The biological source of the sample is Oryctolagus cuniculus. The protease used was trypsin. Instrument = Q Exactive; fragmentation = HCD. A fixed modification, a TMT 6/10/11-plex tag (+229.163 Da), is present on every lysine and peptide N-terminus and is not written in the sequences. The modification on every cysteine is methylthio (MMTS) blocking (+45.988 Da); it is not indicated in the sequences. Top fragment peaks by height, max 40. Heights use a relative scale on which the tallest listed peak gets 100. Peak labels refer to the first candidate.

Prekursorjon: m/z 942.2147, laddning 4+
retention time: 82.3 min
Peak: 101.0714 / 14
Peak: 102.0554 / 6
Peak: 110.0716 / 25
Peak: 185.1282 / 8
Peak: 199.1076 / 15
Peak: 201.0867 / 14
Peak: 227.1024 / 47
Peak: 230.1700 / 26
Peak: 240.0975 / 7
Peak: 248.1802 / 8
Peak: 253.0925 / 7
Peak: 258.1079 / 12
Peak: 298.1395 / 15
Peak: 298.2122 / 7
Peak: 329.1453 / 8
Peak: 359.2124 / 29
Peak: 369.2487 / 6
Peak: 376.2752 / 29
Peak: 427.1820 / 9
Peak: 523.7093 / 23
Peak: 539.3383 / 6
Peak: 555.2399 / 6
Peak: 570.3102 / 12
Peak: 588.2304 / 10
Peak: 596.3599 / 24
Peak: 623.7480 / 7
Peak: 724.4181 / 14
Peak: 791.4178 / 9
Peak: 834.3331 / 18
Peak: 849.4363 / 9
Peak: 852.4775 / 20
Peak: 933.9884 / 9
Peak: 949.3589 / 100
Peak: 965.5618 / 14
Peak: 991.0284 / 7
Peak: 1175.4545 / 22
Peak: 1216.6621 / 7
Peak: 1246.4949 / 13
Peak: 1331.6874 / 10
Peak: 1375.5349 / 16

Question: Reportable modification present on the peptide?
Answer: Yes. Modification entry: deamidation on N21.

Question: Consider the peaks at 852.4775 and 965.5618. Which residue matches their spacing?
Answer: Difference 113.0843, in line with leucine or isoleucine (L/I) (residue mass 113.0841).

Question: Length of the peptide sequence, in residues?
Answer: Length: 29 residues.

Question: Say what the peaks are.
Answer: [(949.3589, "b6"), (227.1024, "int PE"), (359.2124, "b1"), (376.2752, "y1"), (230.1700, "intact tag"), (110.0716, "Imm-H"), (596.3599, "y3"), (1175.4545, "b8"), (852.4775, "y5"), (834.3331, "b5"), (1375.5349, "b10"), (199.1076, "int PE-CO"), (298.1395, "int PEA"), (724.4181, "y4"), (101.0714, "Imm-Q"), (201.0867, "int EA"), (965.5618, "y6"), (1246.4949, "b9"), (258.1079, "int EQ"), (570.3102, "b3"), (1331.6874, "y9"), (791.4178, "y11++"), (933.9884, "y14++"), (427.1820, "int PEAE"), (329.1453, "int AEQ"), (185.1282, "int AL"), (240.0975, "int EQ-H2O"), (298.2122, "int ALL"), (1216.6621, "y8"), (253.0925, "int DH"), (555.2399, "int PEAEQ"), (102.0554, "Imm-E"), (369.2487, "int ALLA"), (539.3383, "y2")]

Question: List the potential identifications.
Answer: EPNCDDPEAEQVALLAVDHIN(+0.98)NHLQQGYK
How sure: strong
Lower-ranked matches: EPNCDDPEAEQVALLAVDHINN(+0.98)HLQQGYK [very weak]